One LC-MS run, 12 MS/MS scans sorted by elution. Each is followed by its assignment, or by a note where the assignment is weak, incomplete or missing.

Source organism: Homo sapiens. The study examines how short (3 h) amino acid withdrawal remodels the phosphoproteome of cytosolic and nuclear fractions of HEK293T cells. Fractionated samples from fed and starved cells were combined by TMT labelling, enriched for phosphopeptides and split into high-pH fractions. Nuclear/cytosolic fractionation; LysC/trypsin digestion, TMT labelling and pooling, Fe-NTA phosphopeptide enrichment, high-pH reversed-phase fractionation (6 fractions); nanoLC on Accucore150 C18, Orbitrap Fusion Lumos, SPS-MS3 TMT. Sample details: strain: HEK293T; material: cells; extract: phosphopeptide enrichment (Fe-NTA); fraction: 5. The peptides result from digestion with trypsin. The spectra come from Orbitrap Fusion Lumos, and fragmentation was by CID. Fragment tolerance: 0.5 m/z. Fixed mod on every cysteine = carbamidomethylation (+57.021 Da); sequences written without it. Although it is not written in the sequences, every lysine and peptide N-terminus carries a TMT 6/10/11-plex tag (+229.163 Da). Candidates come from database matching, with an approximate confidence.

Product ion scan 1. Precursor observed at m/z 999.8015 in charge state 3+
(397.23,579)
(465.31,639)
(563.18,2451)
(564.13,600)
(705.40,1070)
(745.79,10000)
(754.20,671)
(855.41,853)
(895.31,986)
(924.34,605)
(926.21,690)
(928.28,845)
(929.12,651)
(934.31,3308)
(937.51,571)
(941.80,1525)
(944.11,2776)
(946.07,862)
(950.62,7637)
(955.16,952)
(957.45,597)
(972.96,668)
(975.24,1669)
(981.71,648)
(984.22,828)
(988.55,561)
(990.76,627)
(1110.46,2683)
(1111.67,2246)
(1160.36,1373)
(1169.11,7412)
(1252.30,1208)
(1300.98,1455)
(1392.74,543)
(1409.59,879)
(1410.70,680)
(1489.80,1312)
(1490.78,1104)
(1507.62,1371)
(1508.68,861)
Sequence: S(+79.97)PS(+79.97)PPTQHTGQPPGQPSAPSQLSAPR selected as M+1
Assignment confidence: 0.75
Competing matches: S(+79.97)PSPPTQHT(+79.97)GQPPGQPSAPSQLSAPR selected as M+1 (0.05); another sequence or form (0.20)
Marked peaks (best match): b1 (397.23); b3-H3PO4 (563.18); b3-H3PO4 isotope (564.13); b11-H3PO4++ (705.40); y15++ (745.79); y8 or b5 (855.41); b15-H3PO4++ (895.31); b15++ (944.11); y19++ (957.45); y11 (1110.46); y24++ (1252.30); y25++ (1300.98); y14 (1392.74); b11-H3PO4 (1409.59); b11-H3PO4 isotope (1410.70); y15 (1489.80); y15 isotope (1490.78); b11 (1507.62); b11 isotope (1508.68)

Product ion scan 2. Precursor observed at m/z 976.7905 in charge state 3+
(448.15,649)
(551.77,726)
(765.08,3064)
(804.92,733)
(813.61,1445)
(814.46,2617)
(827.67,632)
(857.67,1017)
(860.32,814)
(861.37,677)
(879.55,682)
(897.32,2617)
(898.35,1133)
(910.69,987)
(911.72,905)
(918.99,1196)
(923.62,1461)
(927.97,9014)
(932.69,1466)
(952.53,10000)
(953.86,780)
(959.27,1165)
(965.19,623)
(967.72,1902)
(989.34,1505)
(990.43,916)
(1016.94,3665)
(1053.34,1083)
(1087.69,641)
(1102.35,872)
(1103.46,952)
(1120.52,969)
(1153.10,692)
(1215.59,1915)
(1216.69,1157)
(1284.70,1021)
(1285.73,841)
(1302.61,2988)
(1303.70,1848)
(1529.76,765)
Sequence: ESQNTAEIISPPS(+79.97)PDRPPHSQTSGS
Assignment confidence: 0.75
Competing matches: ESQNTAEIISPPSPDRPPHSQTS(+79.97)GS (0.05); another sequence or form (0.20)
Marked peaks (best match): b8++ (551.77); y14++ or y15-H3PO4++ (765.08); y15-H2O++ (804.92); y15++ (813.61); y24+++ or y16++ (857.67); b6 (860.32); y9 (897.32); y9 isotope (898.35); b16-H3PO4++ (967.72); b7 (989.34); b7 isotope (990.43); b16++ (1016.94); y10 (1053.34); b8 (1102.35); b9 (1215.59); b9 isotope (1216.69); b10 (1302.61); b10 isotope (1303.70); y14 (1529.76)

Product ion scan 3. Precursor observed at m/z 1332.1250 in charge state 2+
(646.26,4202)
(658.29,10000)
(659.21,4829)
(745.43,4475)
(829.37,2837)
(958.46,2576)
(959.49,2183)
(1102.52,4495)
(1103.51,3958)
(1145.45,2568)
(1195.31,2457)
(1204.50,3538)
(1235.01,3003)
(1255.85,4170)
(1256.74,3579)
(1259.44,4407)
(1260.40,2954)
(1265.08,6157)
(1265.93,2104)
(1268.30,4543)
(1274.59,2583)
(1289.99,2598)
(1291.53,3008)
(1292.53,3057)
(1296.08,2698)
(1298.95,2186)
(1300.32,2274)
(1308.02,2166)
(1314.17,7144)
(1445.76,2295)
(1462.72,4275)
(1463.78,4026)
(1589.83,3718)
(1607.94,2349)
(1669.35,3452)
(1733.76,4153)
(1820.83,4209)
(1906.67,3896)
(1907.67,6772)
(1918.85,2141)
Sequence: LSSEVS(+79.97)GSGSGNFGEEGNPQGK selected as M+1
Assignment confidence: 0.35
Competing matches: LSSEVSGS(+79.97)GSGNFGEEGNPQGK selected as M+1 (0.25); LSSEVSGSGS(+79.97)GNFGEEGNPQGK selected as M+1 (0.15); another sequence or form (0.25)
Marked peaks (best match): b4 (646.26); y4 (658.29); y4 isotope (659.21); b5 (745.43); y6 (829.37); y7 or b8-H3PO4 (958.46); b10-H3PO4 (1102.52); b10-H3PO4 isotope (1103.51); y10-NH3 (1274.59); y10 (1291.53); y10 isotope (1292.53); y12 (1462.72); y12 isotope (1463.78); y18-H3PO4 (1918.85)

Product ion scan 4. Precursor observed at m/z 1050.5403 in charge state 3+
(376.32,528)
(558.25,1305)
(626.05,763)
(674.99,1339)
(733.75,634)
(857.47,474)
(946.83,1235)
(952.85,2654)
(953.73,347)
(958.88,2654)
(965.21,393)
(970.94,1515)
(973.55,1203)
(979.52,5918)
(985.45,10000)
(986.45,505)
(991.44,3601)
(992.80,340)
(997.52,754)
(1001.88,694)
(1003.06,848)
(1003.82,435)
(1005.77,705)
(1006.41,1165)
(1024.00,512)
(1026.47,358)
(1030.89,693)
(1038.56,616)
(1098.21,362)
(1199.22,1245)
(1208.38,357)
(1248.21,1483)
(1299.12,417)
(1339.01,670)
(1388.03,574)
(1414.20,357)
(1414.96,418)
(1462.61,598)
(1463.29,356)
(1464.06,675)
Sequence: SGTT(+79.97)PKPVINST(+79.97)PGRT(+79.97)PLRDK
Assignment confidence: 0.25
Competing matches: S(+79.97)GTTPKPVINST(+79.97)PGRT(+79.97)PLRDK (0.15); SGTT(+79.97)PKPVINS(+79.97)TPGRT(+79.97)PLRDK (0.10); SGTTPKPVINS(+79.97)T(+79.97)PGRT(+79.97)PLRDK (0.10); another sequence or form (0.40)
Marked peaks (best match): y1 (376.32); b4-H3PO4 (558.25); y9-H3PO4++ (626.05); y9++ or y15-H2O+++ (674.99); y6 (1038.56); b16-H3PO4++ (1098.21); y16++ (1199.22); b20-H3PO4++ (1339.01)

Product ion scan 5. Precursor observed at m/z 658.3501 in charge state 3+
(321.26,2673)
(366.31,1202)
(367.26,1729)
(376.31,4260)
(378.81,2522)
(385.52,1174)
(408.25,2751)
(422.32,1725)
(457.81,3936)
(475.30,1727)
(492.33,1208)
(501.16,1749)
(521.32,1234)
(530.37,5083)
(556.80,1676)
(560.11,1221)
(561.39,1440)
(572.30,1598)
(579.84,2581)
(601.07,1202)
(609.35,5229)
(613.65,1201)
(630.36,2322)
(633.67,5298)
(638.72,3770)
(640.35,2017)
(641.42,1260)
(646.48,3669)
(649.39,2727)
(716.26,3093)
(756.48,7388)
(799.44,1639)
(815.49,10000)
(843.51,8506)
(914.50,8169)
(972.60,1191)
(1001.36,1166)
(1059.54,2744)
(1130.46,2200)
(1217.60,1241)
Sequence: EWNGVVSESDS(-18.01)PVK
Assignment confidence: 0.90
Competing matches: none
Modified residues: dehydration on S11
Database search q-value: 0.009
Marked peaks: y4++ (321.26); y1 (376.31); y5++ (378.81); b5++ (408.25); y6++ (422.32); b6++ (457.81); y2 (475.30); b7-H2O++ (492.33); b7++ (501.16); y8-H2O++ (521.32); y8++ (530.37); b8-H2O++ (556.80); y3 (572.30); y9++ (579.84); b9++ (609.35); y4 (641.42); b4 (716.26); y5 (756.48); b5 (815.49); y6 (843.51); b6 (914.50); y7 (972.60); y8 (1059.54); b8 (1130.46); b9 (1217.60)

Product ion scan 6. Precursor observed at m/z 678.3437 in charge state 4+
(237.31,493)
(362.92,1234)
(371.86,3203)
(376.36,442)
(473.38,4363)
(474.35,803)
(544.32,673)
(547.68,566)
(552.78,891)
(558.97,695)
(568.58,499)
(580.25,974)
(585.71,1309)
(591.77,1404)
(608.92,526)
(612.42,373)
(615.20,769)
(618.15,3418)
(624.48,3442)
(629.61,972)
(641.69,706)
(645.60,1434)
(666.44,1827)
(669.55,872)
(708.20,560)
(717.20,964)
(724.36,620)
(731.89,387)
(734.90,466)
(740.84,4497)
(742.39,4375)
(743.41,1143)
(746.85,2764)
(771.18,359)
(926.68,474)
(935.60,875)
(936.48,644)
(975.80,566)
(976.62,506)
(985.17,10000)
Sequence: NRS(+79.97)S(+79.97)GKT(+79.97)PETLVPTAPK
Assignment confidence: 0.75
Competing matches: NRS(+79.97)SGKT(+79.97)PET(+79.97)LVPTAPK (0.05); NRSS(+79.97)GKT(+79.97)PET(+79.97)LVPTAPK (0.05); NRS(+79.97)S(+79.97)GKTPET(+79.97)LVPTAPK (0.05)
Marked peaks (best match): y2++ (237.31); y5++ (371.86); y1 (376.36); y2 (473.38); y2 isotope (474.35); y3 (544.32); b9+++ (552.78); y10++ (641.69); y4 (645.60); b7-H3PO4++ (666.44); y5-H2O (724.36); y5 (742.39); y5 isotope (743.41); b15+++ (746.85); b11++ (935.60); b12++ (985.17)

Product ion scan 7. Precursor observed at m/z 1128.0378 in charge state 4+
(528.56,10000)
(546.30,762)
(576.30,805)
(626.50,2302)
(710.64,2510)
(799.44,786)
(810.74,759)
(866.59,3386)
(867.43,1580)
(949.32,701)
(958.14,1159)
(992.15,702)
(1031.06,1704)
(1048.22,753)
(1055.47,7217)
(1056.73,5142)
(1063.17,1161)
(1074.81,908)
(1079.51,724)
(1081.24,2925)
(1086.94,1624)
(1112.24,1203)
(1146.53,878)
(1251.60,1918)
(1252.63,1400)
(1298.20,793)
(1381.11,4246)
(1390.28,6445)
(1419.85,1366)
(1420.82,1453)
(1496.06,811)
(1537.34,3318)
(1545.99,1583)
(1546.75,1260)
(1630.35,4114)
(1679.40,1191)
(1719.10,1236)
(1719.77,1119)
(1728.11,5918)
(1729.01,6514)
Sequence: MSQPGS(+79.97)PS(+79.97)PKTPTPST(+79.97)PGDTQPNTPAPVPPAEDGIK
Assignment confidence: 0.10
Competing matches: MSQPGS(+79.97)PS(+79.97)PKT(+79.97)PTPSTPGDTQPNTPAPVPPAEDGIK (0.05); MSQPGS(+79.97)PS(+79.97)PKTPT(+79.97)PSTPGDTQPNTPAPVPPAEDGIK (0.05); MSQPGS(+79.97)PSPKTPT(+79.97)PST(+79.97)PGDTQPNTPAPVPPAEDGIK (0.05); another sequence or form (0.75)
Marked peaks (best match): y8++ (528.56); y3 (546.30); b3 (576.30); y10++ (626.50); y12++ (710.64); b6-H3PO4 (799.44); y15++ (866.59); y8 (1055.47); y10 (1251.60); y10 isotope (1252.63); y23++ (1298.20); y12 (1419.85); y12 isotope (1420.82); b24++ (1545.99); b28-H2O++ or b28-NH3++ (1719.10); b28++ (1728.11)

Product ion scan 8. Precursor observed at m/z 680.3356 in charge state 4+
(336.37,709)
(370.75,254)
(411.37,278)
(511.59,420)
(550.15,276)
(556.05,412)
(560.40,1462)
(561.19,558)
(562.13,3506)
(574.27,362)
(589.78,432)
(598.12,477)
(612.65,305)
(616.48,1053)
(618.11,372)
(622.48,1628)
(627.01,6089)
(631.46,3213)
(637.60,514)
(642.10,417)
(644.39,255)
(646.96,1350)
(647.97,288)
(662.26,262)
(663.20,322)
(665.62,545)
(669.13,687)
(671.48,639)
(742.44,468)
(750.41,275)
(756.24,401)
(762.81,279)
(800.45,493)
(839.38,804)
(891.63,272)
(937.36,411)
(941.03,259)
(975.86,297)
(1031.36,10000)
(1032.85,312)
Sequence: TAPVAST(+79.97)PSST(+79.97)PIPALS(+79.97)PPTK
Assignment confidence: 0.50
Competing matches: TAPVAST(+79.97)PSS(+79.97)TPIPALS(+79.97)PPTK (0.20); TAPVAS(+79.97)TPSST(+79.97)PIPALS(+79.97)PPTK (0.10); another sequence or form (0.20)
Marked peaks (best match): y5-H3PO4++ (370.75); y8++ (560.40); y3 (574.27); b4 (598.12); y10-H3PO4++ or y9++ (616.48); b5 (669.13); y12-H3PO4++ (750.41); b6 (756.24); b7-H3PO4 (839.38); b7 (937.36); b16++ (941.03)

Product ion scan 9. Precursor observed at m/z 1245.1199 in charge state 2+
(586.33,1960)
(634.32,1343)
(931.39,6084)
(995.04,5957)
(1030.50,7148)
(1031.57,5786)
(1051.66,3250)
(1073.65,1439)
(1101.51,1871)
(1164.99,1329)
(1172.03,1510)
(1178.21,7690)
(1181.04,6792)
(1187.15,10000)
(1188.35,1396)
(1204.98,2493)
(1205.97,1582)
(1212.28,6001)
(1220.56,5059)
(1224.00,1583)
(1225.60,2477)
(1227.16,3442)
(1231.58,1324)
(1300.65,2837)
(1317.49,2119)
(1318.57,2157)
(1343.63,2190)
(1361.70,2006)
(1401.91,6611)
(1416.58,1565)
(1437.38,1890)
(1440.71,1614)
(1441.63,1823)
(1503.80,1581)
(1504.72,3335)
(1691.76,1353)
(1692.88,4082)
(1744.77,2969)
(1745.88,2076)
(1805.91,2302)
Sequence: TS(+79.97)SVLGMSVESAPAVEEEK selected as M+1
Assignment confidence: 0.45
Competing matches: TSS(+79.97)VLGMSVESAPAVEEEK selected as M+1 (0.40); T(+79.97)SSVLGMSVESAPAVEEEK selected as M+1 (0.15)
Marked peaks (best match): b4-H3PO4 (586.33); y3 (634.32); y7 (1030.50); y7 isotope (1031.57); b9-H3PO4 (1073.65); y8 (1101.51); b10 (1300.65); y10 (1317.49); y10 isotope (1318.57); y11 (1416.58); b12-H2O (1440.71); y12 (1503.80); y14 (1691.76)

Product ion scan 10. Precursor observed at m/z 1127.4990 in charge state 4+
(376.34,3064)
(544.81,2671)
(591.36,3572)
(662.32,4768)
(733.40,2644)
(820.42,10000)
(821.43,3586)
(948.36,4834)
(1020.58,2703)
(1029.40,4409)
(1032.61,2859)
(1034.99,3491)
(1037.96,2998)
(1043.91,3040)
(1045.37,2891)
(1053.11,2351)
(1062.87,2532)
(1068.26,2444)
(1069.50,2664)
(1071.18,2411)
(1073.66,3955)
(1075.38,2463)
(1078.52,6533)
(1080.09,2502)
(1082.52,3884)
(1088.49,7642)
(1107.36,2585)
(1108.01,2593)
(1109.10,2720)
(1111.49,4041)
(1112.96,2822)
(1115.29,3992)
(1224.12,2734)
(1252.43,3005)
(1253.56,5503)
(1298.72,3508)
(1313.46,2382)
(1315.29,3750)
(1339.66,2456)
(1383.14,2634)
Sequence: SQSEESASAFSADDLM(+15.99)S(+79.97)IDLAEQMANDSDDSISAATNK selected as M+1
Assignment confidence: 0.10
Competing matches: SQSEESASAFSADDLM(+15.99)SIDLAEQMANDS(+79.97)DDSISAATNK selected as M+1 (0.10); SQSEESASAFSADDLMSIDLAEQM(+15.99)ANDSDDS(+79.97)ISAATNK selected as M+1 (0.05); SQSEESAS(+79.97)AFSADDLM(+15.99)SIDLAEQMANDSDDSISAATNK selected as M+1 (0.05); another sequence or form (0.70)
Marked peaks (best match): y1 (376.34); y3 (591.36); y4 (662.32); y5 (733.40); y6 (820.42); y6 isotope (821.43); b7 (948.36); y8 (1020.58); b17++ (1034.99); a9 (1078.52); b9-H2O (1088.49); b10 (1253.56)

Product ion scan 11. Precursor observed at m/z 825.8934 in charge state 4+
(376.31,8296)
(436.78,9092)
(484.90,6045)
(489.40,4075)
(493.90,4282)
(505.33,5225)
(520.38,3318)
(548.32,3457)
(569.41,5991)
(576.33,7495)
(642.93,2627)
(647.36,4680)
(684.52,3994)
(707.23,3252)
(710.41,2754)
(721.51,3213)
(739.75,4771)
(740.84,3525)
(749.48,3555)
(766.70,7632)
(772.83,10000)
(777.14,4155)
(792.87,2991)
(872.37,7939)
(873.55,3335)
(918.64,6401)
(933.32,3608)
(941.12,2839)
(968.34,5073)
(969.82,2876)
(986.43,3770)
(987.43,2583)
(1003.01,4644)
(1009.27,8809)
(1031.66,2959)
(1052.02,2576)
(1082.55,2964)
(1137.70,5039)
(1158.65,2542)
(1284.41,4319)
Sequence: S(+79.97)S(+79.97)GTASSVAFT(+79.97)PLQGLEIVNPQAAEK
Assignment confidence: 0.15
Competing matches: S(+79.97)SGTAS(+79.97)SVAFT(+79.97)PLQGLEIVNPQAAEK (0.15); SS(+79.97)GTAS(+79.97)SVAFT(+79.97)PLQGLEIVNPQAAEK (0.10); SS(+79.97)GTASS(+79.97)VAFT(+79.97)PLQGLEIVNPQAAEK (0.10); another sequence or form (0.50)
Marked peaks (best match): y1 (376.31); y6++ (436.78); y7++ (493.90); y2 (505.33); y3 (576.33); b10++ (642.93); y4 (647.36); y12++ (749.48); y6 (872.37); y6 isotope (873.55); y15++ (918.64); b8-H3PO4 (968.34); y7 (986.43); b17-H3PO4++ (1003.01); y16++ (1009.27); b17++ (1052.02); y17++ (1082.55); b10 (1284.41)

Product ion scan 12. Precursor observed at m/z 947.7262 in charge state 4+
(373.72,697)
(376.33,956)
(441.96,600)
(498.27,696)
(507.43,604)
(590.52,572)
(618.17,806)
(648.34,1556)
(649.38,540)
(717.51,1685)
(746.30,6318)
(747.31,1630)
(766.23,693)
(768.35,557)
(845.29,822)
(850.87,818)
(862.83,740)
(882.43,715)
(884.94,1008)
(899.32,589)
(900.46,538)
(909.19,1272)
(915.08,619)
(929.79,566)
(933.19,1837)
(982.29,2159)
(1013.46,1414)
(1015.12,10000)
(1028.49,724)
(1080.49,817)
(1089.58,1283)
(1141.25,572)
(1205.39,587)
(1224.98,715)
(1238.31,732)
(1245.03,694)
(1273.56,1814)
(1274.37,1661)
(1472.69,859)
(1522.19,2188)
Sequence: HAPTYTIPLS(+79.97)PVLS(+79.97)PTLPAEAPTAQVPPS(+79.97)LPR
Assignment confidence: 0.75
Competing matches: another sequence or form (0.25)
Marked peaks: y6++ (373.72); b4-H2O (618.17); y6-H3PO4 (648.34); y6 (746.30); y7 (845.29); b13++ (850.87); y16++ (862.83); b6-H2O (882.43); b14-H3PO4++ (884.94); b7 (1013.46); b17-H2O++ (1080.49); b17++ (1089.58); b21-H3PO4++ (1224.98); b20++ (1238.31); b21++ or b22-H3PO4++ (1273.56); b26-H3PO4++ or b25++ (1472.69); b26++ (1522.19)